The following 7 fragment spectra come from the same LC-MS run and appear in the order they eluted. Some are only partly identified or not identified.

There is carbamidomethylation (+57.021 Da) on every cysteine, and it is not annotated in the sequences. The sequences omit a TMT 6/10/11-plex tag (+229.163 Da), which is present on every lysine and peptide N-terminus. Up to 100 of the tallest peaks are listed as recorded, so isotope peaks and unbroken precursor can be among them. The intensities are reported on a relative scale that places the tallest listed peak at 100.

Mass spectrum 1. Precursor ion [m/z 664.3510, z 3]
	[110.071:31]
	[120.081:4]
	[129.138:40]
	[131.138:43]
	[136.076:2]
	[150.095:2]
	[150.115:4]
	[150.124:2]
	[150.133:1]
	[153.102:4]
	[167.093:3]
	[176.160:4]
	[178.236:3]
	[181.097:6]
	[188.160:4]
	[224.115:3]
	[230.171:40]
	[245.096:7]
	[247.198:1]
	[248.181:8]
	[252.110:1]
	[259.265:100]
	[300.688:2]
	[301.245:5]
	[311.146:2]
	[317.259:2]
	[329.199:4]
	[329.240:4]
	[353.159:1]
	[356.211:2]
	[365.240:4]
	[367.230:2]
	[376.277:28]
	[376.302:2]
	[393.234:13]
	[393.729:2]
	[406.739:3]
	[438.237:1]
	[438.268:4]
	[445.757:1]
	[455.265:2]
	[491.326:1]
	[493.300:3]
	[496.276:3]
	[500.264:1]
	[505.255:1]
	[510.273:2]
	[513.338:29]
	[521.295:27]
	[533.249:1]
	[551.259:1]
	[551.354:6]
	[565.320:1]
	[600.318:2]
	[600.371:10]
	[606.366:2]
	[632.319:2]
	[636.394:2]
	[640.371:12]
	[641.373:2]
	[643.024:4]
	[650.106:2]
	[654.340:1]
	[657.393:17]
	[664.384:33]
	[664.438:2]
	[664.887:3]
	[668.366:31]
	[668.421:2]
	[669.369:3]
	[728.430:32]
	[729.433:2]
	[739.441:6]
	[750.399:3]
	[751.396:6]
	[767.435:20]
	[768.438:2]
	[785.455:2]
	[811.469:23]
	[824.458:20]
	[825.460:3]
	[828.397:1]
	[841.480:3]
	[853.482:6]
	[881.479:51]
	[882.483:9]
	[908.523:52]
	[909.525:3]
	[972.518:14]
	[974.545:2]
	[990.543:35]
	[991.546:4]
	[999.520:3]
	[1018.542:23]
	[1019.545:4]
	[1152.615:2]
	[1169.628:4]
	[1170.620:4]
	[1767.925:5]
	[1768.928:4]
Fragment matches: 908.523: y7-CH4SO, 881.479: b6, 131.138: reporter ion, 230.171: tag ion, 129.138: reporter ion, 990.543: a7, 728.430: y5, 668.366: b3, 110.071: imm. H, 513.338: y2, 376.277: y1, 521.295: b2, 811.469: y6-CH4SO, 1018.542: b7, 824.458: b5, 767.435: b4, 657.393: y4, 972.518: y7, 393.234: b1, 640.371: a3, 600.371: y3, 882.483: b6 13C, 245.096: internal PM[+15.9949], 739.441: a4, 853.482: a6, 1019.545: b7 13C, 365.240: a1, 120.081: imm. F, 991.546: a7 13C, 329.199: y4++, 825.460: b5 13C, 909.525: y7-CH4SO 13C, 669.369: b3 13C, 493.300: a2, 641.373: a3 13C, 136.076: imm. Y, 768.438: b4 13C, 300.688: y3++, 729.433: y5 13C, 438.237: y6++, 353.159: internal AGSH, 252.110: internal GGH
Possible sequences:
  YQFVGGHPM[+15.9949]AGSHK as its M+1 isotope: firm, 99%

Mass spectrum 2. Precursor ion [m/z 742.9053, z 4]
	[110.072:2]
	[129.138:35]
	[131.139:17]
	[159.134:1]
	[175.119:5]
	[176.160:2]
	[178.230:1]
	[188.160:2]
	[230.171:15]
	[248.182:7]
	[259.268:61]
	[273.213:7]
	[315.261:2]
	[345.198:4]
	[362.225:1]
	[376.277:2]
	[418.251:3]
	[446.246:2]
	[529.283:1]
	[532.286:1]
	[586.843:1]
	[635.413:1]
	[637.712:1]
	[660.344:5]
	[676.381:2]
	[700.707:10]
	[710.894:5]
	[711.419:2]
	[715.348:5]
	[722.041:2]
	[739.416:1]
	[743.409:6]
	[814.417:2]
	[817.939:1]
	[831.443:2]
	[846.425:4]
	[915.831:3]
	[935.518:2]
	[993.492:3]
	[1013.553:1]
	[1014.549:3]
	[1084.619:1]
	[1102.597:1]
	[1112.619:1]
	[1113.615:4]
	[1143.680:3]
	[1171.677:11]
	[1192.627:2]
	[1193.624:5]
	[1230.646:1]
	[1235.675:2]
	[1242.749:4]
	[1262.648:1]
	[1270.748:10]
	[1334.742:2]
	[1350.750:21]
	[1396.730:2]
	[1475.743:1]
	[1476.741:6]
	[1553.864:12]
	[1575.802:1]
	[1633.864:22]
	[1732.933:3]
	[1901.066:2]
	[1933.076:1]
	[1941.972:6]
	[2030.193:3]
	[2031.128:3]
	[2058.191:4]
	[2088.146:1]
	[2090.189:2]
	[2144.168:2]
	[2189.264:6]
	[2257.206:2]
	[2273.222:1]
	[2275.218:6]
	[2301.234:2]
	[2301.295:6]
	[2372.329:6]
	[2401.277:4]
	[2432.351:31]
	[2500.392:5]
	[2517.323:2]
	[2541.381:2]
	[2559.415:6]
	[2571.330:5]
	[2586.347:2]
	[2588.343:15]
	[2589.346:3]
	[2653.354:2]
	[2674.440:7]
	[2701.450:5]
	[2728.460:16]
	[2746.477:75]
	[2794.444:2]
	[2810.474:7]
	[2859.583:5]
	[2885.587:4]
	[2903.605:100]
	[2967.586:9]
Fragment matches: 129.138: reporter ion, 1633.864: y12, 1350.750: y9, 131.139: reporter ion, 230.171: tag ion, 1553.864: b11-CH4SO, 1171.677: b7-CH4SO, 1270.748: b8-CH4SO, 2967.586: precursor, 2559.415: y19-CH4SO, 2372.329: b16-CH4SO, 2189.264: y15, 2301.295: y16-NH3, 175.119: y1, 2500.392: b17-CH4SO, 715.348: b5-CH4SO, 660.344: y6, 846.425: y7, 345.198: b1, 2058.191: b13-CH4SO, 1732.933: y13, 418.251: a2, 993.492: y8, 1235.675: b7, 1334.742: b8, 814.417: b6-CH4SO, 2090.189: y14, 446.246: b2, 529.283: b3-CH4SO, 532.286: y4
Possible sequences:
  DTM[+15.9949]GEVKVPADKFWGAQTQR as its M+1 isotope: good, 90%

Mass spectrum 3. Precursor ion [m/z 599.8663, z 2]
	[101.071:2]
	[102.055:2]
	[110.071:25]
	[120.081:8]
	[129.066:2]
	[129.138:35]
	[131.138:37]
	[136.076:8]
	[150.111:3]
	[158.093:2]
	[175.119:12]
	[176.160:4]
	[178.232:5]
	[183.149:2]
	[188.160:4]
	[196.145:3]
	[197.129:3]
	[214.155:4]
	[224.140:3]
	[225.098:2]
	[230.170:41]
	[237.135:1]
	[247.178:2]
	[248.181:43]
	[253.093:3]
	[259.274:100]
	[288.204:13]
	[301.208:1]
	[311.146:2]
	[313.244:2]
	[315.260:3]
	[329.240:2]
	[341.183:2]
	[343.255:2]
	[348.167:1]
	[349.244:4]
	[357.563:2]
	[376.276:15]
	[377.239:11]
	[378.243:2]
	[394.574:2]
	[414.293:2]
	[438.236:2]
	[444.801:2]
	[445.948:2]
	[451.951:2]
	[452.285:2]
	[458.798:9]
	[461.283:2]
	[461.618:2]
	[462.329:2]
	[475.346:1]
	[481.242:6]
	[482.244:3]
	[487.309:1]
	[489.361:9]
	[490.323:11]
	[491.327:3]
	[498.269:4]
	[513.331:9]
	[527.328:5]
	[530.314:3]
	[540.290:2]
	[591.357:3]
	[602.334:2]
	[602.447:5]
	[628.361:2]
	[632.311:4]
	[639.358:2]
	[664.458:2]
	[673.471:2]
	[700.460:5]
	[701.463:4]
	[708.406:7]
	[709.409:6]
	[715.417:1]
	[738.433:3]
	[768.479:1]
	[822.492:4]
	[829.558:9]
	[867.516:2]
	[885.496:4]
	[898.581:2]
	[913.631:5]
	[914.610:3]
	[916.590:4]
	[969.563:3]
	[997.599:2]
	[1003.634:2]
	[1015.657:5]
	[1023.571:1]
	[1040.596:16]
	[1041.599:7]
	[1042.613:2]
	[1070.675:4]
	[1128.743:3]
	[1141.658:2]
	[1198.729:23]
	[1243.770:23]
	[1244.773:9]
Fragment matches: 230.170: tag ion, 131.138: reporter ion, 129.138: reporter ion, 175.119: y1, 490.323: b2, 377.239: b1, 120.081: imm. F, 708.406: y6, 481.242: y4-NH3, 709.409: y6 13C, 700.460: b4, 701.463: b4 13C, 498.269: y4, 349.244: a1, 491.327: b2 13C, 482.244: y4-NH3 13C, 158.093: y1-NH3, 462.329: a2, 102.055: imm. E, 378.243: b1 13C
Possible sequences:
  FIPLPPER as its M+1 isotope: fair, 65%

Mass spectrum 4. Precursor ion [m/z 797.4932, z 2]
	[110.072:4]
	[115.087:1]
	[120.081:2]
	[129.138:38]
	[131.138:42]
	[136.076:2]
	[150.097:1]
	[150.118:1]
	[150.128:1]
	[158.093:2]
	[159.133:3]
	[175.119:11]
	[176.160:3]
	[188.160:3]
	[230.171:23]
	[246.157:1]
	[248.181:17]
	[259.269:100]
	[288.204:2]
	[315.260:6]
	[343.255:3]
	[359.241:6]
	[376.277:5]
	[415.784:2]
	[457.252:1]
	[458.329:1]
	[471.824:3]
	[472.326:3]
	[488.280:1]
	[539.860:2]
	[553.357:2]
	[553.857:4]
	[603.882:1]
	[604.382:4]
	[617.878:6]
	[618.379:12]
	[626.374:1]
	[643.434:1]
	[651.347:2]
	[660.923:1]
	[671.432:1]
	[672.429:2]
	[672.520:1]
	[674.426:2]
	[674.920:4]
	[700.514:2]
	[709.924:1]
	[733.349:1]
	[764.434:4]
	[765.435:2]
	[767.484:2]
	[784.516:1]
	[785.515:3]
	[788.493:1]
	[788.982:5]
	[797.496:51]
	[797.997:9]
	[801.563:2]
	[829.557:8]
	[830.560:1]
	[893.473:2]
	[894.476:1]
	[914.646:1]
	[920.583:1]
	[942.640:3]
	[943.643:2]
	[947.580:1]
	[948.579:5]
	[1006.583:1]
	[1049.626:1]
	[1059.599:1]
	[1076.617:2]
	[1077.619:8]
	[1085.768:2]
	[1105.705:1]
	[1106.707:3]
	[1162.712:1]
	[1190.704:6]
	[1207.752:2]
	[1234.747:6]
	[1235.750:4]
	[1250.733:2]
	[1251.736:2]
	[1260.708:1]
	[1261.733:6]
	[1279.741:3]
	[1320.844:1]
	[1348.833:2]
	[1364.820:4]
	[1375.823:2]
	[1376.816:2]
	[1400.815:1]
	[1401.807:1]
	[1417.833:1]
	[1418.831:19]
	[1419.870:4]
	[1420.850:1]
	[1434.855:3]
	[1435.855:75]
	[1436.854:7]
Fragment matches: 131.138: reporter ion, 129.138: reporter ion, 230.171: tag ion, 618.379: b6++ 13C, 175.119: y1, 829.557: b3, 359.241: y3, 1234.747: b6, 617.878: b6++, 315.260: a1, 764.434: y6, 553.857: b5++ 13C, 1235.750: b6 13C, 472.326: b4++ 13C, 1106.707: b5 13C, 942.640: b4, 471.824: b4++, 343.255: b1, 136.076: imm. Y, 158.093: y1-NH3, 1251.736: y8 13C, 553.357: b5++, 700.514: b2, 893.473: y7, 801.563: a3, 765.435: y6 13C, 943.643: b4 13C, 1250.733: y8, 674.426: b7++, 651.347: y5, 830.560: b3 13C, 672.520: a2, 246.157: y2, 894.476: y7 13C, 914.646: a4, 488.280: y4, 1105.705: b5
Possible sequences:
  LKELYELAR as its M+1 isotope: firm, 99%

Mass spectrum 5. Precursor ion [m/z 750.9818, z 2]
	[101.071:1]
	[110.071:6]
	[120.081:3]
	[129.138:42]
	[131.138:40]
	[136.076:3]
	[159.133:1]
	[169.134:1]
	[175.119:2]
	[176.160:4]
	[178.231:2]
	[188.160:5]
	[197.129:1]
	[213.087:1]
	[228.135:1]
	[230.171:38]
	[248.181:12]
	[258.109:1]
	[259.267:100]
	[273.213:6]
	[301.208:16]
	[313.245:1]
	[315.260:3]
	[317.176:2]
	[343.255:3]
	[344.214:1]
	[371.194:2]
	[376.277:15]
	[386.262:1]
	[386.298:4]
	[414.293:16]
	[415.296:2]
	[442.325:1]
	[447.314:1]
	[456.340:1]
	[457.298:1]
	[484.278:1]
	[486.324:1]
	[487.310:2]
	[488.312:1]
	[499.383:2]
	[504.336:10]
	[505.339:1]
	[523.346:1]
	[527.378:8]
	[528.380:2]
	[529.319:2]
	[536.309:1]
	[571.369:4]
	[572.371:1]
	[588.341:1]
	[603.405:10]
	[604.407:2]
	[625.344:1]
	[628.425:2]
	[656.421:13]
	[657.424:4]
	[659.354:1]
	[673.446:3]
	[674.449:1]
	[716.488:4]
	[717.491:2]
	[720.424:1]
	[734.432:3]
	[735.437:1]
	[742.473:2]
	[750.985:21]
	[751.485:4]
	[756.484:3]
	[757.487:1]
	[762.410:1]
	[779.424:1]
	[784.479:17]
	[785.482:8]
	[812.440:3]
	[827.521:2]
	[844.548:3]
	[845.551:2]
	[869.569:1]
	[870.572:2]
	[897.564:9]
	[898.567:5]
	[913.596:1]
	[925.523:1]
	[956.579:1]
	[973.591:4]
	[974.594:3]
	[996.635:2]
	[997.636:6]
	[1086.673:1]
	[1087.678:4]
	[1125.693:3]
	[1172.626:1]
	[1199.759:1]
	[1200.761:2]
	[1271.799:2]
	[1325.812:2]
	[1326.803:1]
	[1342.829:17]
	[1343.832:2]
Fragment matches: 129.138: reporter ion, 131.138: reporter ion, 230.171: tag ion, 784.479: b5, 301.208: b1, 414.293: b2, 376.277: y1, 656.421: b4, 504.336: y2, 603.405: y3, 897.564: b6, 785.482: b5 13C, 527.378: b3, 273.213: a1, 997.636: b7 13C, 898.567: b6 13C, 716.488: y4, 973.591: y6, 1087.678: y7 13C, 386.298: a2, 657.424: b4 13C, 756.484: a5, 844.548: y5, 974.594: y6 13C, 845.551: y5 13C, 528.380: b3 13C, 1200.761: y8 13C, 628.425: a4, 604.407: y3 13C, 717.491: y4 13C, 499.383: a3, 415.296: b2 13C, 870.572: a6 13C, 371.194: internal LEQ, 487.310: y2-NH3, 996.635: b7, 827.521: y5-NH3, 1086.673: y7, 757.487: a5 13C, 484.278: internal LLEQ, 505.339: y2 13C, 869.569: a6, 488.312: y2-NH3 13C, 486.324: y2-H2O, 1199.759: y8, 101.071: imm. Q
Possible sequences:
  ALLEQIVQK as its M+1 isotope: firm, 99%

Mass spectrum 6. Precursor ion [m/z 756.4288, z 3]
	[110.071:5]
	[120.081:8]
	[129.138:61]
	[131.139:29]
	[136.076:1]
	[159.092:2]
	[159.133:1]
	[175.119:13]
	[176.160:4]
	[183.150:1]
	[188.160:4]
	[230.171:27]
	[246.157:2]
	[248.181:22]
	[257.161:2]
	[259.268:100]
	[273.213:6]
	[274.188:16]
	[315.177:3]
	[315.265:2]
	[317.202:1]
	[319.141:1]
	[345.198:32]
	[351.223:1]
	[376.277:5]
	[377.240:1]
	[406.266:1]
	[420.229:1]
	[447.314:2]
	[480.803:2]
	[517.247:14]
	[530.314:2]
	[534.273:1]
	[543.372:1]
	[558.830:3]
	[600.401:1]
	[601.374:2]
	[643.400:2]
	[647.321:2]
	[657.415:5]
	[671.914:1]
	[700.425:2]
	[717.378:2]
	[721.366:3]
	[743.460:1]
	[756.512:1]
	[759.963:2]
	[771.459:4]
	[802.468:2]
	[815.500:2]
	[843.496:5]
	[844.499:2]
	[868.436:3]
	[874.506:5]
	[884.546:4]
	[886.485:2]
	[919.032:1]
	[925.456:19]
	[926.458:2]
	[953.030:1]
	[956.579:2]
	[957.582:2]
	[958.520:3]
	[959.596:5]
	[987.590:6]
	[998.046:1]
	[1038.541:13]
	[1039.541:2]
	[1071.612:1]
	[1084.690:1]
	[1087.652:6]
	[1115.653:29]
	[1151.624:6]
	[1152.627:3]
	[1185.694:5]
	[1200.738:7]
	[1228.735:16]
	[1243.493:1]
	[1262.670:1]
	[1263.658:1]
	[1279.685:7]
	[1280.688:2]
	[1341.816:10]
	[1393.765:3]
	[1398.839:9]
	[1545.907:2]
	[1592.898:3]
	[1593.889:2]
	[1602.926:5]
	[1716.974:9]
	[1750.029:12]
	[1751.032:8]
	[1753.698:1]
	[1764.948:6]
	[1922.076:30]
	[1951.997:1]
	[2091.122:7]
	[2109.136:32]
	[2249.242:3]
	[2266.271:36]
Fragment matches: 129.138: reporter ion, 2266.271: precursor, 345.198: b1, 1922.076: y15, 1115.653: b6, 131.139: reporter ion, 230.171: tag ion, 925.456: y8, 274.188: y2, 1228.735: b7, 517.247: b3, 1038.541: y9, 175.119: y1, 1750.029: y13, 1341.816: b8, 1716.974: b12, 1398.839: b9, 120.081: imm. F, 1751.032: y13 13C, 1279.685: y11, 1200.738: a7, 1087.652: a6, 1151.624: y10, 987.590: b5, 1602.926: b11, 874.506: b4, 959.596: a5, 868.436: y7, 1152.627: y10 13C, 721.366: y6, 1280.688: y11 13C, 643.400: internal GDKI, 1545.907: b10, 257.161: y2-NH3, 926.458: y8 13C, 530.314: internal GDK, 1039.541: y9 13C, 647.321: y5-NH3, 319.141: internal FGN, 317.202: a1, 953.030: y15-NH3++
Possible sequences:
  N[+0.9840]GDKIQLIGFGNFEVR as its M+1 isotope: good, 90%

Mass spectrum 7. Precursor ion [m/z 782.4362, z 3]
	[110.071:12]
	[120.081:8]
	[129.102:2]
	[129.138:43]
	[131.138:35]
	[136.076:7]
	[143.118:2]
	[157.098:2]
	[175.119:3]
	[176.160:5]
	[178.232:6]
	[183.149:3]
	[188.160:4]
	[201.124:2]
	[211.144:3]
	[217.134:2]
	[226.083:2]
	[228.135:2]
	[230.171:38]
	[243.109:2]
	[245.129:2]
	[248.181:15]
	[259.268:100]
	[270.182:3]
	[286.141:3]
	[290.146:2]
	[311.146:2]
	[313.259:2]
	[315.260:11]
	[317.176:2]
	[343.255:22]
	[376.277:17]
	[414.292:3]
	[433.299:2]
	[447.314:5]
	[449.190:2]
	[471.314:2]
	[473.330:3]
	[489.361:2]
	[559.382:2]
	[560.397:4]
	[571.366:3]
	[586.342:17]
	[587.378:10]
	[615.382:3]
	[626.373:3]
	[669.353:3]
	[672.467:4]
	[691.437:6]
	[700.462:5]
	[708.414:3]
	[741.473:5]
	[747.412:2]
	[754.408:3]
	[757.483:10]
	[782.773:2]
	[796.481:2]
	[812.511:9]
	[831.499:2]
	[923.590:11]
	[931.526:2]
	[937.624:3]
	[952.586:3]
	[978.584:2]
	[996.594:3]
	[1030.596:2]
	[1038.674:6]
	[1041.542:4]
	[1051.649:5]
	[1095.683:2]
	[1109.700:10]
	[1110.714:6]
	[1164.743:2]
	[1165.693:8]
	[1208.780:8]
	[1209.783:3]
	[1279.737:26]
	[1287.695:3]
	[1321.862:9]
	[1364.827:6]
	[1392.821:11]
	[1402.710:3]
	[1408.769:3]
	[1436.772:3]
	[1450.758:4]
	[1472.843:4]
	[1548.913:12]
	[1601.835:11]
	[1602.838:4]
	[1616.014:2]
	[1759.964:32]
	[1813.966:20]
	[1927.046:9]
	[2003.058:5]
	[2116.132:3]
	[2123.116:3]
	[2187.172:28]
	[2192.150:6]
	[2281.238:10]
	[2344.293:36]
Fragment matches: 129.138: reporter ion, 230.171: tag ion, 131.138: reporter ion, 1759.964: y13, 343.255: b1, 586.342: b4, 376.277: y1, 315.260: a1, 120.081: imm. F, 136.076: imm. Y, 691.437: y4, 447.314: y2, 2003.058: y16, 1450.758: y10, 1436.772: b11, 1408.769: a11, 1287.695: y9, 414.292: b2, 796.481: b6, 471.314: b3
Possible sequences:
  LAGDPIVYEQVAFPFAK with a sodium ion in place of a proton (+21.982 Da) (unlocalised): good, 90%

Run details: The sample derives from Bacillus subtilis PY79. Cleavage enzyme: trypsin. The peptides were measured on Orbitrap Fusion.